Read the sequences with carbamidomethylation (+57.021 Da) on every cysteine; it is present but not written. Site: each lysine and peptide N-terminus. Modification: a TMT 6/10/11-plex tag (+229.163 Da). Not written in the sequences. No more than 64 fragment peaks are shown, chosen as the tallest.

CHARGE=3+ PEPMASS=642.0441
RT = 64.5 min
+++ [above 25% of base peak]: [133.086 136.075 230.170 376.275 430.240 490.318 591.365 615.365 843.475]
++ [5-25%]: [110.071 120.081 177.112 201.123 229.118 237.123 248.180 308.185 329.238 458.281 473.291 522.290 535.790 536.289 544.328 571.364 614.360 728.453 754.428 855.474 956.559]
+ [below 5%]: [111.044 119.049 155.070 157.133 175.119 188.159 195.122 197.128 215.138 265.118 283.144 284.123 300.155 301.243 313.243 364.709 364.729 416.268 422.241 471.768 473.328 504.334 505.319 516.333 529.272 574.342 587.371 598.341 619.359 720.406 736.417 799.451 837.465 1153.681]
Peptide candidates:
1. VSQALDILTYTNK: 0.99
Modified residues: only the fixed ones
Calculated mass: 1923.1083 Da
Measured neutral mass: 1923.110 Da
Ion assignments:
m/z 376.275: y1
m/z 490.318: y2
m/z 591.365: y3
m/z 754.428: y4
m/z 855.474: y5
m/z 329.238: b1
m/z 416.268: b2
m/z 544.328: b3
m/z 615.365: b4
m/z 728.453: b5
m/z 843.475: b6
m/z 956.559: b7
m/z 473.291: y2-NH3
m/z 574.342: y3-NH3
m/z 736.417: y4-H2O
m/z 837.465: y5-H2O
m/z 598.341: b4-NH3
m/z 301.243: a1
m/z 516.333: a3
m/z 587.371: a4
m/z 197.128: int. LT-H2O
m/z 201.123: int. LD-CO
m/z 215.138: int. LT
m/z 229.118: int. LD
m/z 237.123: int. TY-CO
m/z 265.118: int. TY
m/z 300.155: int. ALD
m/z 136.075: Imm-Y
m/z 230.170: tag ion

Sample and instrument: The proteins underwent trypsin digestion.